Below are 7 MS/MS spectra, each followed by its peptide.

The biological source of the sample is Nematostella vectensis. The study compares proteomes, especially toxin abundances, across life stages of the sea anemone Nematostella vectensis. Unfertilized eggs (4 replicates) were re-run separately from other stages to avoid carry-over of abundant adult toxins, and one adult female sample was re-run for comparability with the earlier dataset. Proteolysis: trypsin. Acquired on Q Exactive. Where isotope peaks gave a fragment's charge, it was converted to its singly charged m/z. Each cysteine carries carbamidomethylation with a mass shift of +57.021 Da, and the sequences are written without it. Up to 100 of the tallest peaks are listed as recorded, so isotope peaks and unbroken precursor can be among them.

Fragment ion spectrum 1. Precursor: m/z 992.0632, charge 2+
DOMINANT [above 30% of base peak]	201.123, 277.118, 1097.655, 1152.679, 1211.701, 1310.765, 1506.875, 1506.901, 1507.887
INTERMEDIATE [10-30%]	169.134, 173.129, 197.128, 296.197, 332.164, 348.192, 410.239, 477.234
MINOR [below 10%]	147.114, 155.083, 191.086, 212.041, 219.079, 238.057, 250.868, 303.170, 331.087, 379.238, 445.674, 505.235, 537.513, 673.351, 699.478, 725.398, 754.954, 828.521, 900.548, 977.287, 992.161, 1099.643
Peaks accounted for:
mz,ion
147.114,y1+
169.134,internal PV-CO
173.129,a2+
197.128,internal PV
201.123,b2+
277.118,internal FE
296.197,internal PVV
348.192,b3+
410.239,internal PVVN
477.234,b4+
673.351,b6+
699.478,y6+
828.521,y7+
1097.655,y10+
1211.701,y11+
1310.765,y12+
1506.901,y14+
Suggested sequence: SIFEPVVNPTAEVNLLLK (prob. 99%)
Calculated mass: 1982.1088 Da
Precursor error: +1.5 ppm
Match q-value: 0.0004

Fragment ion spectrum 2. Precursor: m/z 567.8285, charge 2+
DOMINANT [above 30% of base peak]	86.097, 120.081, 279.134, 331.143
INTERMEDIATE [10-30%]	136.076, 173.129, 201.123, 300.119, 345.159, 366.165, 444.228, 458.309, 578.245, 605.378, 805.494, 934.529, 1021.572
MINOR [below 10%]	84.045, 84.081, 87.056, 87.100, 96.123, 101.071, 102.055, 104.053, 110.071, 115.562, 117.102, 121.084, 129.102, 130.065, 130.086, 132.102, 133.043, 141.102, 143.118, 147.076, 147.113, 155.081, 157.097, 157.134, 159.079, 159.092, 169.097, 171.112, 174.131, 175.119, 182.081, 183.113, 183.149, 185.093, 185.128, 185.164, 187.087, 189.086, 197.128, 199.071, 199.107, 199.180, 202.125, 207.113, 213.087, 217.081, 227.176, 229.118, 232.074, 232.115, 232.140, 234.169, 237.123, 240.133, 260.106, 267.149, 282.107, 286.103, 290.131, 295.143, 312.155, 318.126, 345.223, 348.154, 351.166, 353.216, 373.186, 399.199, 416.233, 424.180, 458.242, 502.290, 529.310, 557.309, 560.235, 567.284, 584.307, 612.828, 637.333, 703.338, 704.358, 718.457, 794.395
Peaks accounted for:
mz,ion
84.045,imm E-H2O
86.097,imm L/I
87.100,imm L/I 13C
102.055,imm E
120.081,imm F
121.084,imm F 13C
173.129,a2+
174.131,a2+ 13C
175.119,y1+
183.113,b2-H2O+
201.123,b2+
202.125,b2+ 13C
232.140,y2+
312.155,b3-H2O+
345.223,y3+
458.309,y4+
605.378,y5+
718.457,y6+
805.494,y7+
934.529,y8+
1021.572,y9+
Suggested sequence: ISESLFLLGR (prob. 99%)
Calculated mass: 1133.6445 Da
Precursor error: -1.8 ppm
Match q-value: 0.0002

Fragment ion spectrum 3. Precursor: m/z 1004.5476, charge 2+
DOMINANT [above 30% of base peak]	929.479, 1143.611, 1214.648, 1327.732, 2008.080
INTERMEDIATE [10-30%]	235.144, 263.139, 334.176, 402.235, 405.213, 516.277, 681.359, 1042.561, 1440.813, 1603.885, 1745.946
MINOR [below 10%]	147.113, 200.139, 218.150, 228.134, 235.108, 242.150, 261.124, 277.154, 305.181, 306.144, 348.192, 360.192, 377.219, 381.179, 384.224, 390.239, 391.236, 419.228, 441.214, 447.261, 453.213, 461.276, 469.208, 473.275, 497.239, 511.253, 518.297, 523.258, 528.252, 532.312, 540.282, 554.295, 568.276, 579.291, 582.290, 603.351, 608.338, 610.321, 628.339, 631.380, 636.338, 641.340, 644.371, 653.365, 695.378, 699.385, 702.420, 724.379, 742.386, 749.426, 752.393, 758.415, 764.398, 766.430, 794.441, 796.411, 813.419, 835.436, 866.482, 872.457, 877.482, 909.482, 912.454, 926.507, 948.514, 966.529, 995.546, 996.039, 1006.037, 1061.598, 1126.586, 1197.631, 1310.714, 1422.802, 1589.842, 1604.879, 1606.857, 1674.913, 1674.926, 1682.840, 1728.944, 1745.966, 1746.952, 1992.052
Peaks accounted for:
mz,ion
147.113,y1+
200.139,y2-H2O+
218.150,y2+
235.108,internal AY
235.144,a2+
242.150,internal VAA
263.139,b2+
277.154,internal YL
305.181,y3+
306.144,internal AAY
334.176,b3+
348.192,internal AYL
377.219,a4+
384.224,y4-H2O+
390.239,internal YLL
402.235,y4+
405.213,b4+
419.228,internal AAYL
461.276,internal AYLL
516.277,y5+
540.282,a5+
568.276,b5+
644.371,y6+
653.365,a6+
681.359,b6+
758.415,y7+
794.441,b7+
872.457,y8+
912.454,y9-NH3+
929.479,y9+
948.514,b9-H2O+
966.529,b9+
995.546,precursor-H2O++
996.039,precursor-NH3++
1042.561,y10+
1061.598,b10-H2O+
1126.586,y11-NH3+
1143.611,y11+
1197.631,y12-NH3+
1214.648,y12+
1310.714,y13-NH3+
1327.732,y13+
1422.802,y14-H2O+
1440.813,y14+
1589.842,b15-NH3+
1603.885,y15+
1604.879,y15+ 13C
1606.857,b15+
1674.913,y16+
1745.946,y17+
1746.952,y17+ 13C
2008.080,precursor+
Suggested sequence: YVAAYLLATLGNNKNPSAK (prob. 99%)
Calculated mass: 2007.0789 Da
Precursor error: +0.9 ppm
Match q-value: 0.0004

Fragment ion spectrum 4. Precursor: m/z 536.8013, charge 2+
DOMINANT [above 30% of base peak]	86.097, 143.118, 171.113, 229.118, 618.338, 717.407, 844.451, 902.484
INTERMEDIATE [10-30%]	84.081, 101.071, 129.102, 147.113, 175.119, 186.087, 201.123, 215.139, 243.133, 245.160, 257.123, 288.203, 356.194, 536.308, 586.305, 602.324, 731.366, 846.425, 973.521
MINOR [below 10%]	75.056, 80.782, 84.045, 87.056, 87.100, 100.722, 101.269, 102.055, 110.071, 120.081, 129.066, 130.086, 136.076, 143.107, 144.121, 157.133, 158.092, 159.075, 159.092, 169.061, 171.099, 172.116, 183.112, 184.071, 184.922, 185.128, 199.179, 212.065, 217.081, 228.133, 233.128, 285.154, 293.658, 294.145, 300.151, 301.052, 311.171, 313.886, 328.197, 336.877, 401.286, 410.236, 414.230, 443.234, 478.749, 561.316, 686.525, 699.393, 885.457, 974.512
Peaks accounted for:
mz,ion
84.045,imm Q-NH3
86.097,imm L/I
87.100,imm L/I 13C
101.071,imm Q
129.066,internal AG
143.118,a2+
144.121,a2+ 13C
158.092,y1-NH3+
171.113,b2+
172.116,b2+ 13C
175.119,y1+
186.087,internal GQ
228.133,b3+
257.123,internal AGQ
285.154,internal GQV
288.203,y2+
328.197,a4+
356.194,b4+
401.286,y3+
443.234,y8-NH3++
478.749,y9-NH3++
561.316,y4+
618.338,y5+
717.407,y6+
885.457,y8-NH3+
902.484,y8+
973.521,y9+
Suggested sequence: VAGQVGCLLR (prob. 99%)
Calculated mass: 1071.5859 Da
Precursor error: +2.0 ppm
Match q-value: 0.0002

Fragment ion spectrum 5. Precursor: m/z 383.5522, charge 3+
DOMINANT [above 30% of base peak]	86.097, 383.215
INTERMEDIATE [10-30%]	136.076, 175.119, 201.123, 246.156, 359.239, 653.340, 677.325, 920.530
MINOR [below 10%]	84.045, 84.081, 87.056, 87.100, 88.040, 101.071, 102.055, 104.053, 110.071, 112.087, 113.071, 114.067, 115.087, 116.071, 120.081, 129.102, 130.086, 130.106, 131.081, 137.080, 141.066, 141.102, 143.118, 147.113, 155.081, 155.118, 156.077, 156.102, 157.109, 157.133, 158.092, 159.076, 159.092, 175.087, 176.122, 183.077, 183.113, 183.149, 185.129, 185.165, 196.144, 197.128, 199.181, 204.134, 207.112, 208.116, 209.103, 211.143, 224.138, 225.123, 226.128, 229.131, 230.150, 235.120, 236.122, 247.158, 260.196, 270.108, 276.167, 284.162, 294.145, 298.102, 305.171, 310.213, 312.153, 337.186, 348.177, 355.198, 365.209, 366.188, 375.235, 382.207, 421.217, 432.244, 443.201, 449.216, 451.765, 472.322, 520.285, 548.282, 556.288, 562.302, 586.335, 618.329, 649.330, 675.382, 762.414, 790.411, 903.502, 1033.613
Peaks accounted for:
mz,ion
84.045,imm E-H2O
86.097,imm L/I
87.100,imm L/I 13C
88.040,a1+
102.055,imm E
112.087,imm R-NH3
136.076,imm Y
137.080,imm Y 13C
157.109,y1-H2O+
157.133,internal LA-CO
158.092,y1-NH3+
175.119,y1+
176.122,y1+ 13C
185.129,internal LA
201.123,a2+
229.131,y2-NH3+
246.156,y2+
247.158,y2+ 13C
359.239,y3+
449.216,internal RYE
451.765,y7-H2O++
472.322,y4+
520.285,a4+
548.282,b4+
562.302,internal IRYE
649.330,a5+
677.325,b5+
762.414,a6+
790.411,b6+
920.530,y7+
1033.613,y8+
Suggested sequence: DIRYELLAR (prob. 99%)
Calculated mass: 1147.6350 Da
Precursor error: -0.2 ppm
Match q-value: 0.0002

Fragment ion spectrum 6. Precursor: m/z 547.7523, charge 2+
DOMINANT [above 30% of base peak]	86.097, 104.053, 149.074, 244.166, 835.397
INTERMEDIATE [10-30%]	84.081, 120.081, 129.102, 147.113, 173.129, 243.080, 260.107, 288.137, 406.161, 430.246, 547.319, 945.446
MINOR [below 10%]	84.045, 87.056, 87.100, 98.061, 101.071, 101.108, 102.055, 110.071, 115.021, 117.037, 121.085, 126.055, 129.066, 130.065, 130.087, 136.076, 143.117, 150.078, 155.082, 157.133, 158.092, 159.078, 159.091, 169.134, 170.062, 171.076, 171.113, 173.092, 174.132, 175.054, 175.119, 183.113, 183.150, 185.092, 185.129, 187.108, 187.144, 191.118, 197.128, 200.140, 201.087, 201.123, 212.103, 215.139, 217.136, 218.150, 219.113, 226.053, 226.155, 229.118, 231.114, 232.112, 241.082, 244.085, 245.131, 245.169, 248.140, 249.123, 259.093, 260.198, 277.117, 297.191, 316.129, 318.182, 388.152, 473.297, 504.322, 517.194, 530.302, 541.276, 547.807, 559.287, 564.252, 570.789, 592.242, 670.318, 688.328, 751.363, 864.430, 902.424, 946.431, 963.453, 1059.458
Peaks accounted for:
mz,ion
84.045,imm E-H2O
84.081,imm K-NH3
101.071,imm Q
101.108,imm K
102.055,imm E
104.053,imm M
120.081,imm F
121.085,imm F 13C
129.102,y1-H2O+
130.087,y1-NH3+
147.113,y1+
159.091,imm W
226.155,y2-H2O+
232.112,a2+
241.082,internal EE-H2O
243.080,b2-NH3+
244.085,b2-NH3+ 13C
244.166,y2+
245.169,y2+ 13C
249.123,internal FE-CO
259.093,internal EE
260.107,b2+
277.117,internal FE
288.137,internal EW-CO
316.129,internal EW
388.152,internal FEE-H2O
406.161,internal FEE
430.246,y3+
541.276,y4-H2O+
559.287,y4+
592.242,internal FEEW
670.318,y5-H2O+
688.328,y5+
835.397,y6+
945.446,y7-H2O+
946.431,y7-NH3+
963.453,y7+
Suggested sequence: MQFEEWPK (prob. 99%)
Calculated mass: 1093.4903 Da
Precursor error: -0.2 ppm
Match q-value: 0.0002

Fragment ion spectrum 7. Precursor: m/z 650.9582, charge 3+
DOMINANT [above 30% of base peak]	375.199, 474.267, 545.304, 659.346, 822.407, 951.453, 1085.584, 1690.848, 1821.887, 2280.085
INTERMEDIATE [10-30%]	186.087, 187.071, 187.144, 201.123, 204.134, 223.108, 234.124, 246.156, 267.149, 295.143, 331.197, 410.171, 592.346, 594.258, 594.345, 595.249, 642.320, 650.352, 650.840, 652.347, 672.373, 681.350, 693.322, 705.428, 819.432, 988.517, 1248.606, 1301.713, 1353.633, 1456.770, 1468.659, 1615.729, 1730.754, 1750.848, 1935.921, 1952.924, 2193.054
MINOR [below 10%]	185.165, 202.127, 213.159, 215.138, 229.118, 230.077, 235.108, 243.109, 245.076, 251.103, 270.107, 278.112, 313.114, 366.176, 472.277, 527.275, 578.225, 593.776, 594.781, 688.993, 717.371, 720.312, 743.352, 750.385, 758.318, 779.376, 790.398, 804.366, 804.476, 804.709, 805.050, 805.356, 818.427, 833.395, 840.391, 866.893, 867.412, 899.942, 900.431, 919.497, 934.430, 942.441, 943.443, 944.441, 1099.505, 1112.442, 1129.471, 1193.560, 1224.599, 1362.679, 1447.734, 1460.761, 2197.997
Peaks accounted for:
mz,ion
243.109,internal GGQ
246.156,y2+
267.149,a2+
278.112,internal YGG
295.143,b2+
375.199,y3+
410.171,b3+
474.267,y4+
545.304,y5+
578.225,b5-NH3+
595.249,b5+
642.320,y6-NH3+
659.346,y6+
758.318,b6+
822.407,y7+
934.430,y8-NH3+
951.453,y8+
1112.442,b10-NH3+
1193.560,y11+
Suggested sequence: FFDANYGGQEYNAVEAR (prob. 99%)
Calculated mass: 1949.8544 Da
Precursor error: -0.8 ppm
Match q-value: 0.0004